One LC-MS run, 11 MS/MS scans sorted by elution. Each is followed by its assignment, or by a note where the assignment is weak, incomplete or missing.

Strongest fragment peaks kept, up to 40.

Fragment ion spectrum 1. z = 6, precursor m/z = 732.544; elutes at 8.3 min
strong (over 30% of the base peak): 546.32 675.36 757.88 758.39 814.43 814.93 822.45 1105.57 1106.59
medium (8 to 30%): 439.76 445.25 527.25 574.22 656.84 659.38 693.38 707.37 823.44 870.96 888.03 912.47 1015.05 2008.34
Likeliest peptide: KVGIFNYITQFVNIHQEEEDENALKNPLSETLEGLTQK selected as M+1
Conf.: 0.50
What each peak is: y5 546.32, y6 675.36, y8^2 445.25, y10 1105.57, b6 659.38, b7 822.45

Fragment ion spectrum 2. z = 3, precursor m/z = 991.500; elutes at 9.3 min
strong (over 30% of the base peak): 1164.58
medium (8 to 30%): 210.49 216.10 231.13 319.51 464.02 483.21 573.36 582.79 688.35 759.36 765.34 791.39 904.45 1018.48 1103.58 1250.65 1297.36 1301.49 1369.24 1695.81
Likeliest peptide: EIIRESLFDFLSDEIPYESDVVIDK selected as M+1
Conf.: 0.60
What each peak is: y5 573.36, y8 904.45, y10 1164.58, y10^2 582.79, b9 1103.58, b10 1250.65

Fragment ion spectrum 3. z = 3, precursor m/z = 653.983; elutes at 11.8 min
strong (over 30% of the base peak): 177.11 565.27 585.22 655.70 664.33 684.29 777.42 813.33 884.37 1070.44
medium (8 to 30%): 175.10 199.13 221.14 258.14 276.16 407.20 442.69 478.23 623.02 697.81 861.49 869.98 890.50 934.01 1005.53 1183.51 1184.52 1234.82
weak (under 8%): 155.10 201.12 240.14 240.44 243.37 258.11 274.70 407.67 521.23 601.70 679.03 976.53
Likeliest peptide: (cam)-HM(ox)GWVEAADLIVSAMEK
Conf.: 0.55
Competing matches: H(cam)M(ox)GWVEAADLIVSAMEK (0.15)
What each peak is (top candidate): y2 276.16, y3 407.20, y4 478.23, y5 565.27, y6 664.33, y7 777.42, y8 890.50, y9 1005.53, b4 585.22, b5 684.29, b6 813.33, b7 884.37, b7^2 442.69, b9 1070.44, b10 1183.51, y2-H2O 258.14, internal AAD 258.11

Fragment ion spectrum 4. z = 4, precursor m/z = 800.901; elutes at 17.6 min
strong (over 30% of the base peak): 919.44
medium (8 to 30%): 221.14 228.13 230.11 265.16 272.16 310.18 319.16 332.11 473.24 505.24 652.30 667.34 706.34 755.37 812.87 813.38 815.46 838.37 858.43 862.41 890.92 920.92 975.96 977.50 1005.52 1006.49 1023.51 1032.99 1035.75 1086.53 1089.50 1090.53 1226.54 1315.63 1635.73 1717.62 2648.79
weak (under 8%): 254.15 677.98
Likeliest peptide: VATLTDFGAFLNLGGVDGLLHNHDAFWD(cam)K
Conf.: 0.65
Competing matches: VATLTDFGAFLNLGGVDGLLHNHDAFWDK(cam) (0.05)
What each peak is (top candidate): y2 319.16, y3 505.24, y4 652.30, y6 838.37, y9 1226.54, y12^2 755.37, y13^2 812.87, y14^2 862.41, y15^2 890.92, y16^2 919.44, y17^2 975.96, y18^2 1032.99, b3 272.16, b10 1023.51, b3-H2O 254.15, b9-H2O 858.43, b10-H2O 1005.52, internal LN 228.13, y13^2+i 813.38

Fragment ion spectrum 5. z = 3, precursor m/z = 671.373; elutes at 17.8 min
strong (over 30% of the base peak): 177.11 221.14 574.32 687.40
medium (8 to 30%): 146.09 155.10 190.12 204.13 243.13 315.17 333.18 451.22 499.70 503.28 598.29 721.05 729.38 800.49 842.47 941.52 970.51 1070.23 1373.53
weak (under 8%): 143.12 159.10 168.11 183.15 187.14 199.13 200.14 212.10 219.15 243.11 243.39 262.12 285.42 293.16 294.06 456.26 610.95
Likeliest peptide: EPLEFIIGANQIIAGLEK(cam)
Conf.: 0.30
Competing matches: EPLEFIIGANQIIAGLE(cam)K (0.10)
What each peak is (top candidate): y1 204.13, y4 503.28, y5 574.32, y6 687.40, y7 800.49, b6 729.38, b7 842.47, y2-H2O 315.17, y8-NH3^2 456.26, b4-H2O 451.22, b5-H2O 598.29, internal GAN 243.11

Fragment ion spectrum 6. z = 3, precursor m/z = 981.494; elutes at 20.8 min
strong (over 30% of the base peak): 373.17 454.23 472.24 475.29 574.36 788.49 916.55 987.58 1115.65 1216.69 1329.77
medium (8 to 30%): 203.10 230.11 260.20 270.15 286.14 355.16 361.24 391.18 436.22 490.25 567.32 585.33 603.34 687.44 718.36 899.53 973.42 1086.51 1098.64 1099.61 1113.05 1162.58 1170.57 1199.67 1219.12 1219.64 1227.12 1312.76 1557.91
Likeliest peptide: TTTSVIDTTNDAQNLLTQAQTIVNTLK and a calcium ion in place of two protons (+37.947 Da), position not fixed by the fragments
Conf.: 0.90
What each peak is: y2 260.20, y3 361.24, y4 475.29, y5 574.36, y6 687.44, y7 788.49, y8 916.55, y9 987.58, y10 1115.65, y11 1216.69, y12 1329.77, y20^2 1113.05, y21^2 1170.57, y22^2 1227.12, b2 203.10, b4 391.18, b5 490.25, b6 603.34, b7 718.36, y8-NH3 899.53, y11-NH3 1199.67, b3-H2O 286.14, b4-H2O 373.17, b5-H2O 472.24, b6-H2O 585.33, internal TQ 230.11

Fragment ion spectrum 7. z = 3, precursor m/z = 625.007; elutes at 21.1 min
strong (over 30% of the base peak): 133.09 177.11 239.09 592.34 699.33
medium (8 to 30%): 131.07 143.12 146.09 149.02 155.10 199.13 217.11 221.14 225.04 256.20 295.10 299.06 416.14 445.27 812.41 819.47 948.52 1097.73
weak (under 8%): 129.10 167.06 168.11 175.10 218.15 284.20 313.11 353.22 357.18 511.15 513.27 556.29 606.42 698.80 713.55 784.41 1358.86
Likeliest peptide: (cam)-IINDEGLLENIFNLAK
Conf.: 0.75
What each peak is: y2 218.15, y4 445.27, y5 592.34, y6^2 353.22, y7 819.47, y8 948.52, b2 284.20, b4 513.27, b6 699.33, b7 812.41, y1-H2O 129.10, a1 143.12, a2 256.20, internal LEN 357.18, internal NDEG 416.14

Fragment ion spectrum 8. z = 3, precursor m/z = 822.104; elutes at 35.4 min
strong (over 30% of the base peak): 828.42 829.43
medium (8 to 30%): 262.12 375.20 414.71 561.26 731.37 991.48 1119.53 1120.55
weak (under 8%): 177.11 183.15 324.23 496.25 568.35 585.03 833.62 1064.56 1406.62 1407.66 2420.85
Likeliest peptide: FNLPILMLIDTAGAYPGIGAEER selected as M+3
Conf.: 0.90
Matched intensity: 72% | Order not fixed by the main ion series: F1-N2, P4-A12, G13-A14, G17-I18, G19-R23
What each peak is: y5 561.26, y7 731.37, y8 828.42, y8^2 414.71, y9 991.48, y9^2 496.25, y11 1119.53, b2 262.12, b3 375.20, internal LPI 324.23, internal PILML 568.35

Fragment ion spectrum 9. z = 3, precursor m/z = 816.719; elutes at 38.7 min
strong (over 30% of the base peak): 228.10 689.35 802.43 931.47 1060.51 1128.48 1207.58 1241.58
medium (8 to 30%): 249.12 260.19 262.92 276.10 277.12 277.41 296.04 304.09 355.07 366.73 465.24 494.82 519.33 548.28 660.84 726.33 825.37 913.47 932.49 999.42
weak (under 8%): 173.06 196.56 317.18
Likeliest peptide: D(cam)MTIAHLC(cam)EIFEEINEDALK
Conf.: 0.35
Competing matches: (cam)-DMTIAHLC(cam)EIFEEINEDALK (0.30); DM(cam)TIAHLC(cam)EIFEEINEDALK (0.20)
What each peak is (top candidate): y2 260.19, y6 689.35, y7 802.43, y8 931.47, y9 1060.51, y10 1207.58, y11^2 660.84, b2 304.09, b6 726.33, b8 999.42, b9 1128.48, b10 1241.58, y8-H2O 913.47, a2 276.10, internal FE-CO 249.12, internal FE 277.12

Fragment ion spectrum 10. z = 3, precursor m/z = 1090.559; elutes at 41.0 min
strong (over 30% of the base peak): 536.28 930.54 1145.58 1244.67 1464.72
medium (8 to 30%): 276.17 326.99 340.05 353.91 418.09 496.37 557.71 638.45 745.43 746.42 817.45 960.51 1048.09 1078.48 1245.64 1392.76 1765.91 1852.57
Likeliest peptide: (cam)-HLDIPIAISDATSLTEAGYVGEDVENILTR
Conf.: 0.25
Competing matches: H(cam)LDIPIAISDATSLTEAGYVGEDVENILTR (0.10)
What each peak is (top candidate): y2 276.17, y6 745.43, y10 1145.58, y11 1244.67, y13 1464.72, b4 536.28, b6 746.42, b7 817.45, b8 930.54

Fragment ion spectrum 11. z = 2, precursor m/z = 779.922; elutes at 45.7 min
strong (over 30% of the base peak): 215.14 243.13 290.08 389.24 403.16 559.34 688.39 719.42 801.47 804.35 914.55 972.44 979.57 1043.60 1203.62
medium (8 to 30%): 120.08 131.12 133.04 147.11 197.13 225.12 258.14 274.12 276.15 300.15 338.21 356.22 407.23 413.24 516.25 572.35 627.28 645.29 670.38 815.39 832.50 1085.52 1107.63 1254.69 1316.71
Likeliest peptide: ELLC(cam)ELIEGILEK
Conf.: 0.99
Matched intensity: 75% | Order not fixed by the main ion series: E1-L2, G9-I10
What each peak is: y1 147.11, y2 276.15, y3 389.24, y5 559.34, y6 688.39, y7 801.47, y8 914.55, y9 1043.60, y10 1203.62, y11 1316.71, b2 243.13, b3 356.22, b4 516.25, b5 645.29, y2-H2O 258.14, y6-H2O 670.38, b2-H2O 225.12, b3-H2O 338.21, b5-H2O 627.28, a2 215.14, internal LC(cam) 274.12, internal C(cam)E 290.08, internal IEG 300.15, internal LC(cam)E 403.16, internal LIEG 413.24, C(cam) immonium 133.04

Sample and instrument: Digestion: trypsin.